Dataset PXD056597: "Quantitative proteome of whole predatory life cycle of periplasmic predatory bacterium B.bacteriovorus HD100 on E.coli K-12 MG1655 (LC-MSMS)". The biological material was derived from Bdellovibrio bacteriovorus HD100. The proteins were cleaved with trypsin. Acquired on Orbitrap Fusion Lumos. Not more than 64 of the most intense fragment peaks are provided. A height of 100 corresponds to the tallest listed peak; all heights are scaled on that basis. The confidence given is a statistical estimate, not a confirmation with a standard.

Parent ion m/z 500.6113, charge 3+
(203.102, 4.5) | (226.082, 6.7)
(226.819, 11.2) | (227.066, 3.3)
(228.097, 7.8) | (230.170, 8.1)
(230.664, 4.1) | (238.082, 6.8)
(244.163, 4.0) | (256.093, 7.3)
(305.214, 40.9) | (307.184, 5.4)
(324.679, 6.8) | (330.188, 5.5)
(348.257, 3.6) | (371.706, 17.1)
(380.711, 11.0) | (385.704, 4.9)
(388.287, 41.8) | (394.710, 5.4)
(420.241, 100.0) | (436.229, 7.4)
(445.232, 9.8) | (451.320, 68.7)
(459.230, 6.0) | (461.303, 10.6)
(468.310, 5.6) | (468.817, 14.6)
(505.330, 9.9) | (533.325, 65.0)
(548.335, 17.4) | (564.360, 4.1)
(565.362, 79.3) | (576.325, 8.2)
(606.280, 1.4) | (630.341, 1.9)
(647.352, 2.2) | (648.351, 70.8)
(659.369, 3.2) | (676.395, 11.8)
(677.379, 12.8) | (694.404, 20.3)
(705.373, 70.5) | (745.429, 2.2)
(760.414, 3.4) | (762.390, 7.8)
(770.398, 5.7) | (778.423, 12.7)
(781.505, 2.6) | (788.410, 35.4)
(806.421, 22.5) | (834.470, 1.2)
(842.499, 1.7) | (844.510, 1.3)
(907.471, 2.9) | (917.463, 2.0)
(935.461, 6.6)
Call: (tmtpro)-DLDGTENK(tmtpro), moderate / (tmtpro)-DIDGTENK(tmtpro), very low
I/L variants: identical fragment masses.
Precursor neutral mass: 1498.812 Da
Fragment assignments for the leading candidate:
tag ion 305.21
b1 420.24
y1 451.32
a2 505.33
b2 533.33
y2-NH3 548.34
y2 565.36
b3-H2O 630.34
b3 648.35
y3-H2O 676.40
y3-NH3 677.38
y3 694.40
b4 705.37
y4-NH3 778.42
b5-H2O 788.41
b5 806.42
y5-H2O 834.47
a6 907.47
b6 935.46